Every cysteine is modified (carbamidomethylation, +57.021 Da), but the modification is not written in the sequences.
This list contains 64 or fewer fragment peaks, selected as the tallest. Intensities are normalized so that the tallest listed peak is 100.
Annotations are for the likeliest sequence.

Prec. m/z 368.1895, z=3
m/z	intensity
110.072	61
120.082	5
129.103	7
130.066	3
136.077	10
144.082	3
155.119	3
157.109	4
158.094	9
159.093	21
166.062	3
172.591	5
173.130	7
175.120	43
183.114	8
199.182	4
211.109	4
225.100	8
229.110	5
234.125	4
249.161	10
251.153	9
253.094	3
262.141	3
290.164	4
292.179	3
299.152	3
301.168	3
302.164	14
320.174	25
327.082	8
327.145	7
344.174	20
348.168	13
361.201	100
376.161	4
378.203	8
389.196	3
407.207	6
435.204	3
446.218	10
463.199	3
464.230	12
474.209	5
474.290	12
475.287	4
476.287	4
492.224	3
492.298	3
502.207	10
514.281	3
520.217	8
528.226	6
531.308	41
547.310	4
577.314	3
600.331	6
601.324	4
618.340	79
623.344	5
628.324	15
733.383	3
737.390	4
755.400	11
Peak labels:
y1 175.120
y2 361.201
y3 474.290
y4 531.308
y5 618.340
y6 755.400
y6(2+) 378.203
y1-H2O 157.109
y1-NH3 158.094
y2-NH3 344.174
y2-NH3(2+) 172.591
y4-NH3 514.281
y5-H2O 600.331
y6-H2O 737.390
int HS 225.100
int LH 251.153
imm(H) 110.072
imm(W) 159.093
Hits:
1. M[Oxidation]SLHSGLWR (0.99)
Modified residues: oxidation on M1
Monoisotopic mass: 1101.5389 Da
Matched intensity: 61%
From protein: Voltage-dependent calcium channel gamma-5 subunit (CACNG5, Q9UF02)
Location: 52-60
Neutral mass: 1101.547 Da
Order taken from the database: M1-L3

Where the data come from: Sample from Homo sapiens. Proteolysis: trypsin. Precursors were fragmented using HCD.